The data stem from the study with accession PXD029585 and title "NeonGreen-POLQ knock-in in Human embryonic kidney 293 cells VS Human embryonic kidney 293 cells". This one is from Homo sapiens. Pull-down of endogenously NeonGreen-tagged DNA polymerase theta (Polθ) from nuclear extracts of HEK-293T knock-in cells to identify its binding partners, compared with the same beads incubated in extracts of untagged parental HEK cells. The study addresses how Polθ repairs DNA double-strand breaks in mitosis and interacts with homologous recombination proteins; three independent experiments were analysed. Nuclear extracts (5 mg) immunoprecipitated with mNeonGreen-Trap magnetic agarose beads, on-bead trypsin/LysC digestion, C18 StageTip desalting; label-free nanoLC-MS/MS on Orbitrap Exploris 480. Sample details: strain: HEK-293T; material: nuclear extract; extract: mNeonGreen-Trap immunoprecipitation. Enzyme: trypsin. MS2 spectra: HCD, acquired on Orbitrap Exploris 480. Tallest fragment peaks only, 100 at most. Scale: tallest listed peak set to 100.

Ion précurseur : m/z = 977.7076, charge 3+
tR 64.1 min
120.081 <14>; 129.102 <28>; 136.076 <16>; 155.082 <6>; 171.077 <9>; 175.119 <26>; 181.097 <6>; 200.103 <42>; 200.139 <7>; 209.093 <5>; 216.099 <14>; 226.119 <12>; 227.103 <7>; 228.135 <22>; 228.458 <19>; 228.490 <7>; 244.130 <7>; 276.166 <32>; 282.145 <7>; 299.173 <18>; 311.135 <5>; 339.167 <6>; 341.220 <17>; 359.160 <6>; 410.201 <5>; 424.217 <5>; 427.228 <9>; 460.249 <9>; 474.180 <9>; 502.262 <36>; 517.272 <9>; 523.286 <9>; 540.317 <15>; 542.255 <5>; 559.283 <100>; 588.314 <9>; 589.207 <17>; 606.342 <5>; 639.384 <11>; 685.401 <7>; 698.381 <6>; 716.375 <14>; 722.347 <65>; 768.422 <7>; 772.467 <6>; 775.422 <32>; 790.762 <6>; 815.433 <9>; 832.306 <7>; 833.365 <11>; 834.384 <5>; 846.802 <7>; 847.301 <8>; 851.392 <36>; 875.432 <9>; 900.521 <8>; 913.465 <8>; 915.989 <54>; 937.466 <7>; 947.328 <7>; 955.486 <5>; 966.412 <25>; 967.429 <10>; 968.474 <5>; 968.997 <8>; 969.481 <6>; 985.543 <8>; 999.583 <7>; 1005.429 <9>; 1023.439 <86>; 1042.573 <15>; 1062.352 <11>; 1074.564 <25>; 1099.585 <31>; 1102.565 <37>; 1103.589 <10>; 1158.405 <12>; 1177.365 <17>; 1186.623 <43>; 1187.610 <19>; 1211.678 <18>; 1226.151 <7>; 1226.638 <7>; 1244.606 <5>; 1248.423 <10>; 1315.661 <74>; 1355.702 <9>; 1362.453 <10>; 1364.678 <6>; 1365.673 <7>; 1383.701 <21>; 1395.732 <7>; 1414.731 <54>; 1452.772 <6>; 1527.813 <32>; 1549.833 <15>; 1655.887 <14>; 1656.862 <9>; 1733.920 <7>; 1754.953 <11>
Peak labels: {"y1": 175.119, "y2": 276.166, "y4": 502.262, "y5": 559.283, "y6": 722.347, "y7": 851.392, "y8": 966.412, "y9": 1023.439, "b2": 244.130, "b3": 359.160, "b4": 474.180, "b5": 589.207, "b8": 832.306, "b9": 947.328, "b10": 1062.352, "b11": 1177.365, "b12": 1248.423, "b13": 1362.453, "b16^2": 846.802, "y5-NH3": 542.255, "y9-H2O": 1005.429, "b2-H2O": 226.119, "b2-NH3": 227.103, "b3-H2O^2": 171.077, "NLI internal": 341.220, "imm Y": 136.076, "b16^2+i": 847.301}
Proposed peptide: DKDDDGGEDDDANCNLICGDEYGPETR - 0.99
Modified residues: none
Molecular formula: C114H171N33O54S2
Monoisotopic mass: 2930.1091 Da
Matched intensity: 37%
Backbone bonds with an ion: 19 of 26
Source protein: ATP-dependent RNA helicase A (DHX9, Q08211)
Neutral mass: 2930.101 Da
Order taken from the database: D1-K2, G6-E8, C14-L16, I17-C18, P24-E25
Another precursor seems to contribute: LRPQSAQSSFPPSPGPSPDVQLATLAQR [z=3] - y7 772.467, y8 900.521, b10 1102.565, y11 1211.678, b13 1383.701, y15 1549.833, y17 1733.920